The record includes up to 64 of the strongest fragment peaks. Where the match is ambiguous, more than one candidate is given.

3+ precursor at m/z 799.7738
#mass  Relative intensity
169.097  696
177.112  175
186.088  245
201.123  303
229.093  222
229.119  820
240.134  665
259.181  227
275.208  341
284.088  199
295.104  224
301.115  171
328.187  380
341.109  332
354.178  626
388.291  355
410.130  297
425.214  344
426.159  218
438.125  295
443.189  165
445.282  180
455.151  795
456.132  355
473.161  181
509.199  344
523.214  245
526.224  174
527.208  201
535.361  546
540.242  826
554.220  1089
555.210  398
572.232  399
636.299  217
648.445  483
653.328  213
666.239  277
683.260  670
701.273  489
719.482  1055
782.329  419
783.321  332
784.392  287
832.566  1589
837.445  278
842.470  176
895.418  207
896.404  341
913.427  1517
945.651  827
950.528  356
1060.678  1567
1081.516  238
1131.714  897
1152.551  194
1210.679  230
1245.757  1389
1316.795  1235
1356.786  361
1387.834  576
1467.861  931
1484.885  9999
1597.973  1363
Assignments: 275.208 (y2), 388.291 (y3), 535.361 (y4), 648.445 (y5), 719.482 (y6), 832.566 (y7), 945.651 (y8), 1060.678 (y9), 1131.714 (y10), 1245.757 (y11), 1316.795 (y12), 1387.834 (y13), 1484.885 (y14), 1597.973 (y15), 473.161 (b5), 572.232 (b6), 701.273 (b7), 913.427 (b9), 1081.516 (b11), 1152.551 (b12), 1467.861 (y14-NH3), 284.088 (b3-H2O), 341.109 (b4-H2O), 455.151 (b5-H2O), 456.132 (b5-NH3), 554.220 (b6-H2O), 555.210 (b6-NH3), 683.260 (b7-H2O), 782.329 (b8-H2O), 783.321 (b8-NH3), 895.418 (b9-H2O), 896.404 (b9-NH3), 169.097 (internal PA), 186.088 (internal AN), 201.123 (internal VE-CO), 229.093 (internal GGN), 229.119 (internal VE), 240.134 (internal PAA), 301.115 (internal NAD), 328.187 (internal VEV), 354.178 (internal PAAN), 425.214 (internal PAANA), 445.282 (internal LALF), 540.242 (internal PAANAD)
Leading candidate: EN[Deamidated]GGNVEVIPAANADILALFLKK - high, 90%
Modified residues: deamidation on N2; Mass error: +1.9 ppm; Explained intensity: 88%; Cleavages seen: 17 of 22; Protein: ABC uptake transporter, substrate-binding protein (NVIE_024150, A0A060HND3); Protein positions: 186-208; Organism: Nitrososphaera viennensis; Precursor neutral mass: 2396.300 Da; Order taken from the database: E1-N5

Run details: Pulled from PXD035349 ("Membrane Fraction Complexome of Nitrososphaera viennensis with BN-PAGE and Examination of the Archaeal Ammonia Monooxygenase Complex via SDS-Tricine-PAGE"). The specimen is from Nitrososphaera viennensis EN76. Experimental condition: strain: EN76; material: membrane fraction; medium: freshwater medium with ammonium chloride and pyruvate; setting: continuous bioreactor culture; extract: n-dodecyl-beta-D-maltoside solubilised membrane proteins, gel bands. Peptides were generated by digestion with trypsin. Recorded on Q Exactive HF. These are deconvoluted peaks, so an ion of higher charge, the precursor included, can appear at its 1+ m/z.